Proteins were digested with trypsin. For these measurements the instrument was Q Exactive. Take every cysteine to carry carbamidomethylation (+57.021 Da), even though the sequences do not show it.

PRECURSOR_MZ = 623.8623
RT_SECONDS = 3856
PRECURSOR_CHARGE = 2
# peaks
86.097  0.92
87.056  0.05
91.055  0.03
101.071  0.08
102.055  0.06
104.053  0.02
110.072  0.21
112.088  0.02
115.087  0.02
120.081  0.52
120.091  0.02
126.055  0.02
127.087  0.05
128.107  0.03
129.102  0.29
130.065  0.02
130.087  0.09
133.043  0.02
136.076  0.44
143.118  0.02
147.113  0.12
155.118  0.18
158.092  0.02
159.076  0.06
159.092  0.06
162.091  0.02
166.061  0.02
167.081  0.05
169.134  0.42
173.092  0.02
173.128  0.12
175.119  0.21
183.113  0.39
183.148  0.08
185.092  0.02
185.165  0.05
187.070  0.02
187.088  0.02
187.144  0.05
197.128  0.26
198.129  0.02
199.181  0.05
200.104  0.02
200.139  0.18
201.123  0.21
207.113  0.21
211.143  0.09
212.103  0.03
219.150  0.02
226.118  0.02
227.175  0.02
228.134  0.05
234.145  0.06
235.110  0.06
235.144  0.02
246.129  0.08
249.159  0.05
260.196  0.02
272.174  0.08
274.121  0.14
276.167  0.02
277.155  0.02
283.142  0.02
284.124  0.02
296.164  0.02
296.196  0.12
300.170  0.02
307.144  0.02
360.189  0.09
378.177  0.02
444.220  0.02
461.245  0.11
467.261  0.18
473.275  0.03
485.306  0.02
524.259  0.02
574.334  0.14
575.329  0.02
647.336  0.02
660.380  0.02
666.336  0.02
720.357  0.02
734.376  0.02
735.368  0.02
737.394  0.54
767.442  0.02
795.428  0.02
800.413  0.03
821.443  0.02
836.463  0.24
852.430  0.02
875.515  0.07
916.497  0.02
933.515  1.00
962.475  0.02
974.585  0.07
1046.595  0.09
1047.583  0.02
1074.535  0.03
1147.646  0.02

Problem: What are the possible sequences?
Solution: VTLPVYLNATR (near certain)

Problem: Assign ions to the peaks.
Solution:
y1 +R 175.119
y2 +T 276.167
y4 +NA 461.245
y5 +L 574.334
y6 +Y 737.394
y7 +V 836.463
y8 +P 933.515
y8(2+) 467.261
y9 +L 1046.595
y10 +T 1147.646
b2 +VT 201.123
y1-NH3 158.092
y4-NH3 444.220
y8-NH3 916.497
b2-H2O 183.113
b3-H2O 296.196
a2 173.128
int. PV-CO 169.134
int. AT 173.092
int. LP-CO 183.148
int. PV 197.128
int. LN-CO 200.139
int. LP 211.143
int. LN 228.134
int. YL-CO 249.159
int. YL 277.155
int. PVY 360.189
int. LPVY 473.275
immonium L/I 86.097
immonium N 87.056
immonium R-NH3 112.088
immonium Y 136.076

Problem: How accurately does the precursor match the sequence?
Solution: The calculated m/z is 623.8613, so the error is +1.5 ppm.

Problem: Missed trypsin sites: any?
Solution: No.

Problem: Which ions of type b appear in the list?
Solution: b2.

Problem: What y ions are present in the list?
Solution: y1, y2, y4, y5, y6, y7, y8, y9 and y10.